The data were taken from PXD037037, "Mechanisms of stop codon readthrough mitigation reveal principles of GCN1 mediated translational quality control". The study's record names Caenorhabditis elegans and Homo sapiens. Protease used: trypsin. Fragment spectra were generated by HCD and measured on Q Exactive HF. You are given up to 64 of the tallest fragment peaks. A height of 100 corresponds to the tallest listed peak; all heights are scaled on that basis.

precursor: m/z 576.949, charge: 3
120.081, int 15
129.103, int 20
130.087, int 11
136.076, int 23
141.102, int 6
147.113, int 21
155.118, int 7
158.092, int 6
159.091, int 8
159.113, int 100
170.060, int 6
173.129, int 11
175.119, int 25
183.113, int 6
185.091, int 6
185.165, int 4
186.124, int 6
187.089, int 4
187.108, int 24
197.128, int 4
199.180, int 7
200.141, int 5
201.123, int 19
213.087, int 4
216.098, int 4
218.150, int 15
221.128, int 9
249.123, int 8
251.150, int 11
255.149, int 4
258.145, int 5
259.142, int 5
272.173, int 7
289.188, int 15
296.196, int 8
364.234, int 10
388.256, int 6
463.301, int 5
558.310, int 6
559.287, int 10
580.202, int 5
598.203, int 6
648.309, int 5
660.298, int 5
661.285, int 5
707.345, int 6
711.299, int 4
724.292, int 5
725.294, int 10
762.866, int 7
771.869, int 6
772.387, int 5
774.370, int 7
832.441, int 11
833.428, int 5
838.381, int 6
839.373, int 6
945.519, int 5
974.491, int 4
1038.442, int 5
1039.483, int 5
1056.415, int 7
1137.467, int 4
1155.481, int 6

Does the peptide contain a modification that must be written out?
No reportable modification.

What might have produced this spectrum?
SVETDDHLSEEVVAAK (99%)

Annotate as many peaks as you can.
147.113 (y1); 218.150 (y2); 289.188 (y3); 388.256 (y4); 832.441 (y8); 945.519 (y9); 707.345 (y13^2); 771.869 (y14^2); 187.108 (b2); 129.103 (y1-H2O); 130.087 (y1-NH3); 200.141 (y2-H2O); 201.123 (y2-NH3); 648.309 (y12-NH3^2); 762.866 (y14-H2O^2); 159.113 (a2); 251.150 (internal HL)

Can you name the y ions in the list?
y1, y2, y3, y4, y8, y9, y13 and y14.